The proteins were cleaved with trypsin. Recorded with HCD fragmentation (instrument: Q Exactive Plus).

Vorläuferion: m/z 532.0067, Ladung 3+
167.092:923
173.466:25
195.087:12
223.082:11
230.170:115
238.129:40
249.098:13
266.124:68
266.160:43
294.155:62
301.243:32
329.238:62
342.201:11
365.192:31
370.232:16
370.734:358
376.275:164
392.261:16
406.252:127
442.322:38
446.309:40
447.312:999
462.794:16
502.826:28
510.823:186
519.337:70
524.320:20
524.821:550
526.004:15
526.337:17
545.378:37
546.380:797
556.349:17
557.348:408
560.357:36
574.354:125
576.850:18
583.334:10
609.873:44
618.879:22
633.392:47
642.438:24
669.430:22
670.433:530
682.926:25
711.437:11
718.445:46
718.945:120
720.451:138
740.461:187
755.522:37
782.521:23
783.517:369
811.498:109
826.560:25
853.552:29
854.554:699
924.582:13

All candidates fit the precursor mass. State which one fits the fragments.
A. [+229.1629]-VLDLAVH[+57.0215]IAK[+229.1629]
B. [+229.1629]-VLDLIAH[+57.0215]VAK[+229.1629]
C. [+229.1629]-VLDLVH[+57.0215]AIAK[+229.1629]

Choice B ([+229.1629]-VLDLIAH[+57.0215]VAK[+229.1629]).

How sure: 90%
Peak labels:
230.170 whole tag
238.129 internal AH[+57.0215]-CO
266.124 internal AH[+57.0215]
266.160 internal H[+57.0215]V-CO
294.155 internal H[+57.0215]V
301.243 a1
329.238 b1
342.201 internal LDL
365.192 internal AH[+57.0215]V
370.734 y4 2+
376.275 y1
406.252 y5 2+
442.322 b2
447.312 y2
462.794 y6 2+
510.823 y7-NH3 2+
519.337 y7 2+
524.821 b7 2+
526.004 precursor-H2O 3+
526.337 precursor-NH3 3+
546.380 y3
557.348 b3
574.354 b8 2+
576.850 y8 2+
609.873 b9 2+
633.392 y9 2+
642.438 a4
670.433 b4
740.461 y4
755.522 a5
783.517 b5
811.498 y5
826.560 a6
854.554 b6
924.582 y6